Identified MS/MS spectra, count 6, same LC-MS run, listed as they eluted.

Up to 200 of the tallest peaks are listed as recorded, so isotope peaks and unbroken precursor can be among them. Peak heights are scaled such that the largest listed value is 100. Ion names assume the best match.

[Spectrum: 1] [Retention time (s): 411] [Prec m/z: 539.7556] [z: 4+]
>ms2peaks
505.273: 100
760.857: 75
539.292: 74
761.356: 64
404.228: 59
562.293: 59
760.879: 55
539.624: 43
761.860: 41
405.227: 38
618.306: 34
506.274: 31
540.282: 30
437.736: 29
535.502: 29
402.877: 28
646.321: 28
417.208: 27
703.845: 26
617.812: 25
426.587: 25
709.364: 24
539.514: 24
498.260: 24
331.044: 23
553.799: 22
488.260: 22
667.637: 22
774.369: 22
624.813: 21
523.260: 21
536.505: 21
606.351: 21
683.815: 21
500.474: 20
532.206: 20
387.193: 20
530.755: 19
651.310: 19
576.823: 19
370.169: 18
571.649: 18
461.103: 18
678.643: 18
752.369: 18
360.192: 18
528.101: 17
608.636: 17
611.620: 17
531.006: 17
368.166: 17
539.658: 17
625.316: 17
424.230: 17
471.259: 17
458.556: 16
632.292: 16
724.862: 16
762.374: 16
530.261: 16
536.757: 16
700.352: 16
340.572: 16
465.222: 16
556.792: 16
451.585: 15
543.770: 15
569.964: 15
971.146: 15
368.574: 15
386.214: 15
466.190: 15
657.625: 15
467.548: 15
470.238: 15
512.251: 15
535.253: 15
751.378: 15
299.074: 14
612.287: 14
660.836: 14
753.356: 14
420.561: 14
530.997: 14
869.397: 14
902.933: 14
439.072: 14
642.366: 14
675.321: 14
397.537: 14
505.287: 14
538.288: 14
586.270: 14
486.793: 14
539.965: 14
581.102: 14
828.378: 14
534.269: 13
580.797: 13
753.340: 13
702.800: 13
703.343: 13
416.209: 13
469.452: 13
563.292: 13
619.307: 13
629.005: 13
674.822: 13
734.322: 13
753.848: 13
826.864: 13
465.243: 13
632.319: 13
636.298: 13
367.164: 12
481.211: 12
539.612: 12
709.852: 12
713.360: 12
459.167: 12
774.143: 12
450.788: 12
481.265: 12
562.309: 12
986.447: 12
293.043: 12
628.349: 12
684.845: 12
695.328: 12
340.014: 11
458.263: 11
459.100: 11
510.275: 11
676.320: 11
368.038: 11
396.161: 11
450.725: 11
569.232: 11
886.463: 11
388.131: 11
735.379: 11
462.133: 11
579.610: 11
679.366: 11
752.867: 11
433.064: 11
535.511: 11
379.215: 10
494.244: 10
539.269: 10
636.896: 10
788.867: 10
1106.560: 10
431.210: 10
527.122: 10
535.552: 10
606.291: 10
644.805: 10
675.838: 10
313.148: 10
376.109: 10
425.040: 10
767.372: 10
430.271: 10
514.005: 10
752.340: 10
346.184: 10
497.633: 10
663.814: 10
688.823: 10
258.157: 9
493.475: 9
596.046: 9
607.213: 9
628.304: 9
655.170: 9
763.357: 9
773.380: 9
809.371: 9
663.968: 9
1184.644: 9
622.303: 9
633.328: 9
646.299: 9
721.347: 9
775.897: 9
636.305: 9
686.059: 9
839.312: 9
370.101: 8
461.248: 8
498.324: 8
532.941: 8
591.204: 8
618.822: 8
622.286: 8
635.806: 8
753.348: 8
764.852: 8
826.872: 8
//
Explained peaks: 404.23 = y3, 505.27 = y4, 636.31 = y5, 763.36 = y14^2+, 886.46 = b7, 1106.56 = b9, 617.81 = b10^2+, 646.32 = b11^2+, 431.21 = b11^3+, 674.82 = b12^2+, 703.34 = b13^2+, 760.86 = b14^2+, 258.16 = y2-H2O, 386.21 = y3-H2O, 387.19 = y3-NH3, 618.31 = y5-H2O, 734.32 = y6-NH3, 367.16 = y6-H2O^2+, 752.34 = b14-NH3^2+, 535.25 = prec-H2O^4+, 535.50 = prec-NH3^4+, 506.27 = y4 isotope, 619.31 = y5-H2O isotope, 675.32 = b12^2+ isotope, 761.36 = b14^2+ isotope, 761.86 = b14^2+ 2nd isotope
Putative peptide: MQSQRRVYGQGGGDMTQTR
Match probability: 90%

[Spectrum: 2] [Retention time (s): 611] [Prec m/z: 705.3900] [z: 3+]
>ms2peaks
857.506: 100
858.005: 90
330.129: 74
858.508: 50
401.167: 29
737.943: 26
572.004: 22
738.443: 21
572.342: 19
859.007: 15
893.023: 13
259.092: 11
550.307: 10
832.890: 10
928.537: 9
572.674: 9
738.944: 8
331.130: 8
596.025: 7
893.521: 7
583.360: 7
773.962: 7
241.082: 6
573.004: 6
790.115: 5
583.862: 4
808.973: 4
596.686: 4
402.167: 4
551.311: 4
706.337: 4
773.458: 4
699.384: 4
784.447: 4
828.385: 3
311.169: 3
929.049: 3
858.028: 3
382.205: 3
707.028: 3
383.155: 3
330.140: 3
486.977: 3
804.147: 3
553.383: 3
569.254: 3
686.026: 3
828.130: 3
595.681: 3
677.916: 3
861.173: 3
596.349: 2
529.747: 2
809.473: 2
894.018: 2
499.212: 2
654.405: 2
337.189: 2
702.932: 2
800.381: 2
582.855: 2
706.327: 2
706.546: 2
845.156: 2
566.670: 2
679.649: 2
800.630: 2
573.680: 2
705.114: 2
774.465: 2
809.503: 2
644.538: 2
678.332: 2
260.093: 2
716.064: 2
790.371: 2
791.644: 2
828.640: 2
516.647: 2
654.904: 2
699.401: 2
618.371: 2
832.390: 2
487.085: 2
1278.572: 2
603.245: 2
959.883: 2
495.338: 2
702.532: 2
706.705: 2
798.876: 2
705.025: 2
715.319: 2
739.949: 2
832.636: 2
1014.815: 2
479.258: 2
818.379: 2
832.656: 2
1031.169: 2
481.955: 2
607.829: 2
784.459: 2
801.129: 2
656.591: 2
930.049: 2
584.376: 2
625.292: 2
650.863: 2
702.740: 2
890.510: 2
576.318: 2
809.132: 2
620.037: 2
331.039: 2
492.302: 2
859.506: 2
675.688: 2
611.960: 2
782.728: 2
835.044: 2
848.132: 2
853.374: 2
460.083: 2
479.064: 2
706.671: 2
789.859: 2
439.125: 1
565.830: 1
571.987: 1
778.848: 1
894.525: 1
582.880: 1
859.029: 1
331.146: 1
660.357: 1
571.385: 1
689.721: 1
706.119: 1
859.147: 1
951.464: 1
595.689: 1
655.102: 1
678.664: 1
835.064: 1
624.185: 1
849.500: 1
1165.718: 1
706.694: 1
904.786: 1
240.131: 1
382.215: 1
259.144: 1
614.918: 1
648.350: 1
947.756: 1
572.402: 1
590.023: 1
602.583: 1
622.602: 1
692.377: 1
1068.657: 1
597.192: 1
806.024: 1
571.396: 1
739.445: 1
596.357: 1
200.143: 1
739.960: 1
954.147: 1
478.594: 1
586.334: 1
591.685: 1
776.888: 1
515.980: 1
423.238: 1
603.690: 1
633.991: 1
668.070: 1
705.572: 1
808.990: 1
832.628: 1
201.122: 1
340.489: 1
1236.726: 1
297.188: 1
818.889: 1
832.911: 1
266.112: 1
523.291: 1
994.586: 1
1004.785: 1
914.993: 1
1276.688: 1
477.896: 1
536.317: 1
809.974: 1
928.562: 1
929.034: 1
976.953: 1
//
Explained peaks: 571.40 = y5, 582.86 = y11^2+, 618.37 = y12^2+, 737.94 = y15^2+, 773.46 = y16^2+, 808.97 = y17^2+, 857.51 = y18^2+, 893.02 = y19^2+, 595.68 = y19^3+, 928.54 = y20^2+, 259.09 = b2, 330.13 = b3, 401.17 = b4, 569.25 = b6, 241.08 = b2-H2O, 383.16 = b4-H2O, 790.37 = b9-H2O, 699.38 = prec-H2O^3+, 311.17 = int. AAPA, 337.19 = int. PAAP, 479.26 = int. PAAPAA, 260.09 = b2 isotope, 331.13 = b3 isotope, 402.17 = b4 isotope, 738.44 = y15^2+ isotope, 738.94 = y15^2+ 2nd isotope, 739.45 = y15^2+ 3rd isotope, 773.96 = y16^2+ isotope, 774.47 = y16^2+ 2nd isotope, 809.47 = y17^2+ isotope, 809.97 = y17^2+ 2nd isotope, 858.01 = y18^2+ isotope, 858.51 = y18^2+ 2nd isotope, 859.01 = y18^2+ 3rd isotope, 893.52 = y19^2+ isotope, 894.02 = y19^2+ 2nd isotope, 894.53 = y19^2+ 3rd isotope, 929.03 = y20^2+ isotope
Putative peptide: [Acetyl]-SEAAPAAPAAAPPAEKAPAKKK
Match probability: 90%
Taxon: Mus musculus

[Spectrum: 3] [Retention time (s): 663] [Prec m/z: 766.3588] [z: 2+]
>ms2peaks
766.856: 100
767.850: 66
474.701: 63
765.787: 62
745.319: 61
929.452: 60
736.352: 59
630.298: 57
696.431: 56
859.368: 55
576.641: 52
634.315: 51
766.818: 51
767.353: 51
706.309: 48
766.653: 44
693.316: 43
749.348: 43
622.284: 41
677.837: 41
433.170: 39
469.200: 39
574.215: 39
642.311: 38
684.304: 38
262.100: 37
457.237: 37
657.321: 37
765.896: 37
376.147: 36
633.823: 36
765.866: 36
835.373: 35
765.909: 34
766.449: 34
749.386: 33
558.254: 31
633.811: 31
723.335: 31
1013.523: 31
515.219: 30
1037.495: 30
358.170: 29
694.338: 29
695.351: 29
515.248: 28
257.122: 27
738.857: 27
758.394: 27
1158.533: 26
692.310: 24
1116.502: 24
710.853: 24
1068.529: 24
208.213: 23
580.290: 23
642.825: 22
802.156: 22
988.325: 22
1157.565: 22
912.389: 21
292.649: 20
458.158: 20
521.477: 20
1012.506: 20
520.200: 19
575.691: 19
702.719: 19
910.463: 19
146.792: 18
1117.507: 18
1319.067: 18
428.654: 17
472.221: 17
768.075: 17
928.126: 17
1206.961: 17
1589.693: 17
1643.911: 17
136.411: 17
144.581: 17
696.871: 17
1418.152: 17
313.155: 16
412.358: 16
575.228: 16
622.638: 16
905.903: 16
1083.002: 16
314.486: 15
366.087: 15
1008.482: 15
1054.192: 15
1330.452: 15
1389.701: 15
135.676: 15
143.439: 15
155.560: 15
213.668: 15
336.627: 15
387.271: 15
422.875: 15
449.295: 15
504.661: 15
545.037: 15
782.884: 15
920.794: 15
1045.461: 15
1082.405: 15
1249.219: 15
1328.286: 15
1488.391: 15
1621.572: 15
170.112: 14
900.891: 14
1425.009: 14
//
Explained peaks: 262.10 = y2, 376.15 = y4, 433.17 = y5, 520.20 = y6, 835.37 = y9, 1116.50 = y12, 1012.51 = b11, 693.32 = b16^2+, 684.30 = b16-H2O^2+, 1117.51 = y12 isotope
Putative peptide: SASGLSGHTTLSGGGDQ
Match probability: 90%
Taxon: Mus musculus

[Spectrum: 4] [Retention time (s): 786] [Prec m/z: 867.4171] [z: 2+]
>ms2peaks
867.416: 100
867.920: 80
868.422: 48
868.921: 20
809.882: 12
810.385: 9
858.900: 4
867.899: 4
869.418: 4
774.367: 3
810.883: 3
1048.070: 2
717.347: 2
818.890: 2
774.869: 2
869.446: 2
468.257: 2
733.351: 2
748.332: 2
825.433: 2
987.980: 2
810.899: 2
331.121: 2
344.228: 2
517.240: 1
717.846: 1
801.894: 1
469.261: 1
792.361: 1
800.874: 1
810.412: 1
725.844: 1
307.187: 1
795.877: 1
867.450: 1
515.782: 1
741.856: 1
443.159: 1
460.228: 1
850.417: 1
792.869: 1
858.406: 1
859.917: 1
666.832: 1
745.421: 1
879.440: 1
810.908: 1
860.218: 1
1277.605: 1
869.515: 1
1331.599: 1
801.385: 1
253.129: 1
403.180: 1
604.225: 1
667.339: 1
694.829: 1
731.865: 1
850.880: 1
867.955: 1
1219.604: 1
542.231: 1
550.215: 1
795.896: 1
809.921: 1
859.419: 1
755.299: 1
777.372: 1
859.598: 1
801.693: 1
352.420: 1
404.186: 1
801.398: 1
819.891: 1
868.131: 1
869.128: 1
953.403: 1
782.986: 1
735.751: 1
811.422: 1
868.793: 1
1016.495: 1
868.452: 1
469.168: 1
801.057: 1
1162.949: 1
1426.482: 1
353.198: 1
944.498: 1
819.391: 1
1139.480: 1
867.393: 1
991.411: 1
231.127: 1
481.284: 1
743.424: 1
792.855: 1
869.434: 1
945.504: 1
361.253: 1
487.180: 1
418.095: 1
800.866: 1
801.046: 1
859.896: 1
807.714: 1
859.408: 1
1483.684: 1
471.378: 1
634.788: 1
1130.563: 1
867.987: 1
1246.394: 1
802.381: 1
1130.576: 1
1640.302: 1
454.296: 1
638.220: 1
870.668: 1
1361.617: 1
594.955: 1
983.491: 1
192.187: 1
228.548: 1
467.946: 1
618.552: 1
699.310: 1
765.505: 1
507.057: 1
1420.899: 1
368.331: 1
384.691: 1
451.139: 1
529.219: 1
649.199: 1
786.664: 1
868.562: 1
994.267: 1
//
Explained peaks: 253.13 = y2, 468.26 = y4, 743.42 = y6, 944.50 = y8, 1130.58 = y9, 774.37 = y13^2+, 403.18 = b4, 991.41 = b9, 809.88 = b14^2+, 800.87 = b14-H2O^2+, 858.41 = prec-H2O^2+, 858.90 = prec-NH3^2+, 867.42 = prec^2+, 344.23 = int. KSK, 774.87 = y13^2+ isotope, 810.39 = b14^2+ isotope, 810.88 = b14^2+ 2nd isotope, 859.41 = prec-NH3^2+ isotope, 867.92 = prec^2+ isotope, 945.50 = y8 isotope
Putative peptide: SVSENSWSNFKSKHP
Match probability: 99%
Taxon: Mus musculus

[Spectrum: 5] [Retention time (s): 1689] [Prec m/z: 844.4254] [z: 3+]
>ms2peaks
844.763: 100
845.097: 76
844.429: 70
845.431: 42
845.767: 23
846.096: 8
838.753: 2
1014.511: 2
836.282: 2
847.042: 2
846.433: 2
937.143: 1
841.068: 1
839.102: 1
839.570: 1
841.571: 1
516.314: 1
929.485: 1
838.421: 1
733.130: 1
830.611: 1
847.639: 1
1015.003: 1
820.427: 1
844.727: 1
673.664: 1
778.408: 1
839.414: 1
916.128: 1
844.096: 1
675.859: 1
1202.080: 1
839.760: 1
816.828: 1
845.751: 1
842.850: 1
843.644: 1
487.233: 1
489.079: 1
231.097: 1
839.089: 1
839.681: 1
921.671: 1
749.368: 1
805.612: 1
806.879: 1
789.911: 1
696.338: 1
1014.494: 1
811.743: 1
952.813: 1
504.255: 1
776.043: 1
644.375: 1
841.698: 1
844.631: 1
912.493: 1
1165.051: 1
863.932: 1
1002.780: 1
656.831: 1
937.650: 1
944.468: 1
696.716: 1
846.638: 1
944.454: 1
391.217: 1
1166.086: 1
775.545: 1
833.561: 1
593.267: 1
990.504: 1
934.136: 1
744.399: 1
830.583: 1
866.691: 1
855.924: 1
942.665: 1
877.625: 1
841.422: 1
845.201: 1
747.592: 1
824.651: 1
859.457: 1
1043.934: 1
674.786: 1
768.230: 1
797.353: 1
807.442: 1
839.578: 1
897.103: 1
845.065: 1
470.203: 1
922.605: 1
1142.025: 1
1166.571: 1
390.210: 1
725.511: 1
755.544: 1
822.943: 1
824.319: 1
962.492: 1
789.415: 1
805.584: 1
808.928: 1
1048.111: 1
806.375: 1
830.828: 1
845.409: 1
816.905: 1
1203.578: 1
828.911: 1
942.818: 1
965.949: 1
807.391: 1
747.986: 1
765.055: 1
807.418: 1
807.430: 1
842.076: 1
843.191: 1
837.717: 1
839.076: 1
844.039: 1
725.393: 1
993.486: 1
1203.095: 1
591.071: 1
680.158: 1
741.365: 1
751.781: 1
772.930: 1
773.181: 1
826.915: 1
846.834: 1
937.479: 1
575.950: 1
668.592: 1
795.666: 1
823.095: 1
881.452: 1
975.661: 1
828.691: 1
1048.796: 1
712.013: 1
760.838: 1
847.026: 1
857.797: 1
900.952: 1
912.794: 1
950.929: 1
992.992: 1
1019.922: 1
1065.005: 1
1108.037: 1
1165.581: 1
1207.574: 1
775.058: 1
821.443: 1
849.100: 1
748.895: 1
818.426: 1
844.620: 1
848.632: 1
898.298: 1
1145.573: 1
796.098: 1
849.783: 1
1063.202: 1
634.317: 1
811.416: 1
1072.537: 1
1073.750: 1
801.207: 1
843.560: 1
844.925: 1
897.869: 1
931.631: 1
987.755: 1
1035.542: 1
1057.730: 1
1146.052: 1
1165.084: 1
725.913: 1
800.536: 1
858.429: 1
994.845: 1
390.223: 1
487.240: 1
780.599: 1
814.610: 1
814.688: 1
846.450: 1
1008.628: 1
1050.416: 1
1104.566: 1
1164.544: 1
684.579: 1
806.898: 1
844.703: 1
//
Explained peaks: 516.31 = y5, 644.38 = y6, 807.43 = y7, 1035.54 = y9, 725.39 = y14^2+, 1014.51 = y19^2+, 1202.08 = y22^2+, 390.21 = b3, 504.26 = b4, 806.38 = b15^2+, 944.45 = b17^2+, 1108.04 = b20^2+, 1145.57 = y11-H2O, 1203.58 = y12-NH3, 789.91 = y15-H2O^2+, 487.23 = b4-NH3, 838.42 = prec-H2O^3+, 838.75 = prec-NH3^3+, 844.43 = prec^3+, 806.88 = b15^2+ isotope, 839.09 = prec-NH3^3+ isotope
Putative peptide: KNFNPGNYFTKGGADLYQAQLKG
Match probability: 90%
Taxon: Mus musculus

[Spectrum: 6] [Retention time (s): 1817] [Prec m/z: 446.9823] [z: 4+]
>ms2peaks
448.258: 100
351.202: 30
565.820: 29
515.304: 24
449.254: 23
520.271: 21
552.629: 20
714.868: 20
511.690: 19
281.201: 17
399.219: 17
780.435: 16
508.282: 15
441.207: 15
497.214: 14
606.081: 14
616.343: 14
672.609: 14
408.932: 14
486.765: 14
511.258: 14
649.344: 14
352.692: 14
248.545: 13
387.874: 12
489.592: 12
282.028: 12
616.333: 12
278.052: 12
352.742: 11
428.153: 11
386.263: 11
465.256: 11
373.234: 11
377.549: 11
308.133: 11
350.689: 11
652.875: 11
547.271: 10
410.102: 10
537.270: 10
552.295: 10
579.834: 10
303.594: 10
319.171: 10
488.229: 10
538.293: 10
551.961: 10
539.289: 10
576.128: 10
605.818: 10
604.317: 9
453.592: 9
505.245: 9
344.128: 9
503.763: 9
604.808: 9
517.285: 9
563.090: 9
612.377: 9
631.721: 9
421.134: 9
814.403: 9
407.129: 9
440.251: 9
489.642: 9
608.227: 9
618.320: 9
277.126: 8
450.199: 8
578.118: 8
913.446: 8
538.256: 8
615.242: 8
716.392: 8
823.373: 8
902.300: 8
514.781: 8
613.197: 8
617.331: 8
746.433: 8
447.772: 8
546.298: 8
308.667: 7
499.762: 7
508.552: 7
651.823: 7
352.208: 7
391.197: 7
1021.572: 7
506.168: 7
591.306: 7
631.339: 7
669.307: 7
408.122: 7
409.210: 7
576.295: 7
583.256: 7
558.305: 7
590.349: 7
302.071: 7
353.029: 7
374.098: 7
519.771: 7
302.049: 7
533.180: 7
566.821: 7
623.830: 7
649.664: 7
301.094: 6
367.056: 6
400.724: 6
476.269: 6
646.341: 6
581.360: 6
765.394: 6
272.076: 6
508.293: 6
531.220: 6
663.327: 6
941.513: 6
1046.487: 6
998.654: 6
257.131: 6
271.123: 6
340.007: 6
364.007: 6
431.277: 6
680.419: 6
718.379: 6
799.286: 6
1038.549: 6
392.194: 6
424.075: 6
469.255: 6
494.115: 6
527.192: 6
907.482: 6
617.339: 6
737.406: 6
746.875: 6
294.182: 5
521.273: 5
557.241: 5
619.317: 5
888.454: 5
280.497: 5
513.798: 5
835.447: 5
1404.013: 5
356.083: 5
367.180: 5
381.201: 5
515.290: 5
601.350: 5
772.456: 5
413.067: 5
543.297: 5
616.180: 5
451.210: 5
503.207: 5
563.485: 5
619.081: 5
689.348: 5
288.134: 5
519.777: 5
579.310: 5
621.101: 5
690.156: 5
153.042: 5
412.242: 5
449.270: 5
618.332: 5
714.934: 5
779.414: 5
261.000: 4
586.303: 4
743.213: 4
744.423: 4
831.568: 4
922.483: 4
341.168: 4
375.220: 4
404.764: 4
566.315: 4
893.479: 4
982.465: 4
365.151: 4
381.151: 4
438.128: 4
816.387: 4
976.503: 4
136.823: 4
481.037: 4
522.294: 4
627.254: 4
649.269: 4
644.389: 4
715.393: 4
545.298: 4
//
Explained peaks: 294.18 = y2, 351.20 = y3, 1038.55 = y9, 519.77 = y9^2+, 649.34 = y11^2+, 714.87 = y12^2+, 551.96 = y14^3+, 488.23 = b4, 616.33 = b5, 308.67 = b5^2+, 486.77 = b8^2+, 511.26 = y9-NH3^2+, 576.30 = y10-H2O^2+, 352.21 = y3 isotope, 552.30 = y14^3+ isotope, 617.33 = b5 isotope, 617.34 = b5 isotope, 618.33 = b5 2nd isotope
Putative peptide: MPKMKMPKFSMPGFK
Match probability: 90%
Taxon: Mus musculus

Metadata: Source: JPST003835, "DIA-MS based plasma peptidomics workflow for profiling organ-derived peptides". The sample analysed here came from Mus musculus. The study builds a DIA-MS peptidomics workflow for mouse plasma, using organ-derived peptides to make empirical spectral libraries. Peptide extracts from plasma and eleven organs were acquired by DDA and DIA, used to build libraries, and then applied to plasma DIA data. Sample conditions: material: muscle; extract: endogenous peptide extract. No protease was added before measurement. MS instrument: timsTOF HT.